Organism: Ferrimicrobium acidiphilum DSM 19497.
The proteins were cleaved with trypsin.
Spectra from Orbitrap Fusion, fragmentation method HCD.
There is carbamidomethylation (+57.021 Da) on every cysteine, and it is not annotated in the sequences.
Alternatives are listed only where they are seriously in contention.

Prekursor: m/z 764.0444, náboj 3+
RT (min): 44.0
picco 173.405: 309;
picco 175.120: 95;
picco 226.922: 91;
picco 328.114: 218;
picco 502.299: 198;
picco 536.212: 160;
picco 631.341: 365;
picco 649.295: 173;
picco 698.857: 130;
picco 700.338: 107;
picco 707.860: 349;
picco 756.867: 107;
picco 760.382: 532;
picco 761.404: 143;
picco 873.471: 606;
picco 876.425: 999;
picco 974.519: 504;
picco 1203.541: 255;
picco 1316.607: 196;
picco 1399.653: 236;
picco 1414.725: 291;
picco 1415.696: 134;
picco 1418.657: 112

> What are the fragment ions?
y1 +R at 175.120; y4 +LVD at 502.299; y5 +E at 631.341; y6 +E at 760.382; y7 +L at 873.471; y8 +T at 974.519; y12 at 1414.725; y12^2 at 707.860; b5 at 536.212; b6 +L at 649.295; b8 +NL at 876.425; b11 +PDD at 1203.541; b12 +L at 1316.607; y12-18^2 at 698.857; b13-18 at 1399.653; b13-18^2 at 700.338; b14-18^2 at 756.867; int PDD at 328.114

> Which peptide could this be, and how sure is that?
[Gln->pyro-Glu]-QHASELNLPDDLTLEELVDR
Confidence in the match: very strong